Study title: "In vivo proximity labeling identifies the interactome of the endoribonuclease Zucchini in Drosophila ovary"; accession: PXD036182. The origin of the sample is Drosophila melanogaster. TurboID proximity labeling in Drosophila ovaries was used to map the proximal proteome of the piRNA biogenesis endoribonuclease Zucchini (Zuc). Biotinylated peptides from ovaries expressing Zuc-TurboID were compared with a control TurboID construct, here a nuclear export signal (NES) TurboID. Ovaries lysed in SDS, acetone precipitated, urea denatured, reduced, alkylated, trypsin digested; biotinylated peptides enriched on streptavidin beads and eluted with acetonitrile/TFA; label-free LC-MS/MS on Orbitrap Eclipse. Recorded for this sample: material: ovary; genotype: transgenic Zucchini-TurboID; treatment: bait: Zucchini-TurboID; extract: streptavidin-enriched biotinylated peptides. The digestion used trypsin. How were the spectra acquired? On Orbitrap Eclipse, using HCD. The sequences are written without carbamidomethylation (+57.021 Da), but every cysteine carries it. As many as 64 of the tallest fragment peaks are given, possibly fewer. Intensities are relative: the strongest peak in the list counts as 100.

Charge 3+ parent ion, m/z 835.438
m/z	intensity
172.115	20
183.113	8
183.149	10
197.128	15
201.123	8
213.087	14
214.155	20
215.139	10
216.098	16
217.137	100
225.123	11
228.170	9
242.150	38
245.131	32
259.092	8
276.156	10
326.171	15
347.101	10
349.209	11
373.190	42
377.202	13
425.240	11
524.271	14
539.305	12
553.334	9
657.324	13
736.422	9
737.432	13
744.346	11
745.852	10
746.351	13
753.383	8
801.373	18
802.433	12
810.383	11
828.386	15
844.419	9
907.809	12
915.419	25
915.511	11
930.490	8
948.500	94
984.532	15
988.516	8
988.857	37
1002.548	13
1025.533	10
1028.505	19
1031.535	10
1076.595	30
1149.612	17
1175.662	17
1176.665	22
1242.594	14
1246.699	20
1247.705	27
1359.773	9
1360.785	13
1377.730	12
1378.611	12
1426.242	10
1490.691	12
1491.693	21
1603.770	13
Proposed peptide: KGESVTSLLSFIDVLSGNPSYYK (90%)
Mods: none
Formula: C114H178N26O37
Monoisotopic mass: 2503.2846 Da
Explained intensity: 16%
Cleavages seen: 10 of 22
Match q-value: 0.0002
Order not shown by the fragments: K1-L8, G17-N18, P19-K23
Labelled peaks:
m/z 657.324: y5
m/z 802.433: b8
m/z 810.383: y7-H2O
m/z 828.386: y7
m/z 915.419: y8
m/z 915.511: b9
m/z 984.532: b10-H2O
m/z 1002.548: b10
m/z 1028.505: y9
m/z 1149.612: b11
m/z 1242.594: y11
m/z 1377.730: b13
Likely also present: MLQIEEEFVQRICADIIAVKPDLVFTEK, 4+, precursor 834.44. Ions: b2 245.131, y2 276.156, b3 373.190, y3 377.202, y4 524.271, y6 736.422, y8 948.500, y9 1076.595, y10 1175.662, y11 1246.699